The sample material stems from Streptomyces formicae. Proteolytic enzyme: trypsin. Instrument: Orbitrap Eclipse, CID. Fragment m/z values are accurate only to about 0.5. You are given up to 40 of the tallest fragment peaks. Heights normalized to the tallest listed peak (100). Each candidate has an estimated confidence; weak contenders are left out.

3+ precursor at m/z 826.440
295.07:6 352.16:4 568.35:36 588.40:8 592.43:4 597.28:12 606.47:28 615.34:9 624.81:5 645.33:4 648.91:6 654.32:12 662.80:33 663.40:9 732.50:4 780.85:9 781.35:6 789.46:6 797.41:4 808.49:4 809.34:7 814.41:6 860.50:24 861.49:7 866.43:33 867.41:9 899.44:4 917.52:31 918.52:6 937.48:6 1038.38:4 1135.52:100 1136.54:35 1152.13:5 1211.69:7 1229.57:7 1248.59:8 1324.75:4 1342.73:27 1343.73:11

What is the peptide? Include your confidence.
(tmtpro)-LGLGSGAGPGGTLPTAPDGEGHVR
Confidence: confident

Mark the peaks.
597.28: y_5
654.32: y_6
866.43: y_8
937.48: y_9
1038.38: y_10
1135.52: y_11
568.35: y_11(2+)
1248.59: y_12
624.81: y_12(2+)
780.85: y_16(2+)
809.34: y_17(2+)
588.40: b_3
645.33: b_4
789.46: b_6
860.50: b_7
917.52: b_8
1229.57: b_12
615.34: b_12(2+)
1342.73: b_13
1152.13: b_23(2+)
899.44: b_8-H2O
1211.69: b_12-H2O
606.47: b_12-H2O(2+)
1324.75: b_13-H2O
662.80: b_13-H2O(2+)
797.41: b_16-H2O(2+)
861.49: b_7 13C
867.41: y_8 13C
918.52: b_8 13C
1136.54: y_11 13C
1343.73: b_13 13C

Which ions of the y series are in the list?
y5, y6, y8, y9, y10, y11, y12, y16 and y17.

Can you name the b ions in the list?
b3, b4, b6, b7, b8, b12, b13 and b23.

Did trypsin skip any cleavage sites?
It has none.

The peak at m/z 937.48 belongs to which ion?
m/z 937.48 is labelled y_9, which refers to the last 9 residues (APDGEGHVR), charge 1+.